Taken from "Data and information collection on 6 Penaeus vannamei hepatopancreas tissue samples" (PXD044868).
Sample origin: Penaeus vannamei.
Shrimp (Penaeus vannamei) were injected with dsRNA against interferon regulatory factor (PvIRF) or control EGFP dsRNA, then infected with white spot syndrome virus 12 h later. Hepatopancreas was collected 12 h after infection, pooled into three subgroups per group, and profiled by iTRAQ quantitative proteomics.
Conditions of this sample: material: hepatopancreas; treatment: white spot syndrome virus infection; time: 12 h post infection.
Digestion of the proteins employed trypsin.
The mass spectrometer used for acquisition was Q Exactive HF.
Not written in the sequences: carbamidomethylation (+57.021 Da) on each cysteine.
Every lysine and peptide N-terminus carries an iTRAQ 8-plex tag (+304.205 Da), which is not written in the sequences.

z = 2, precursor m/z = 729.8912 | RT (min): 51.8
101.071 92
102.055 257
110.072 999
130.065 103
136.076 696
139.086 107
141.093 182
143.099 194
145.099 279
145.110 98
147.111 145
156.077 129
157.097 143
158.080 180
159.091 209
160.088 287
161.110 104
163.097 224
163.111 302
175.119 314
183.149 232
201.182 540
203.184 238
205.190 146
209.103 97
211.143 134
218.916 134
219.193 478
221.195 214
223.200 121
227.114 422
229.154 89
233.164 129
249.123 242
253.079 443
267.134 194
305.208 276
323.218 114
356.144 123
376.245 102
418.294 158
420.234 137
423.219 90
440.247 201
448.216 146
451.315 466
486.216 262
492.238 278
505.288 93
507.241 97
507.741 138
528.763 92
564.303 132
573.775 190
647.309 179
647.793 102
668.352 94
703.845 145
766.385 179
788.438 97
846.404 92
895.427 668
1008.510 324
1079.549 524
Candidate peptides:
1. TASSDELALFT: 0.90
Mods: only the fixed ones | Calculated mass: 1457.7556 Da | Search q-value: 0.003 | Protein: Ubiquitin carboxyl-terminal hydrolase 47 C-terminal domain-containing protein (C7M84_015222, A0A3R7QGK9) | Residues: 180-190 | Taxon: Penaeus vannamei | Neutral mass: 1457.768 Da | Order not fixed by the main ion series: T1-D5, F10-T11
Ion assignments: 267.134: y2+ | 766.385: b5+ | 895.427: b6+ | 1008.510: b7+ | 1079.549: b8+ | 102.055: y1-H2O+ | 249.123: y2-H2O+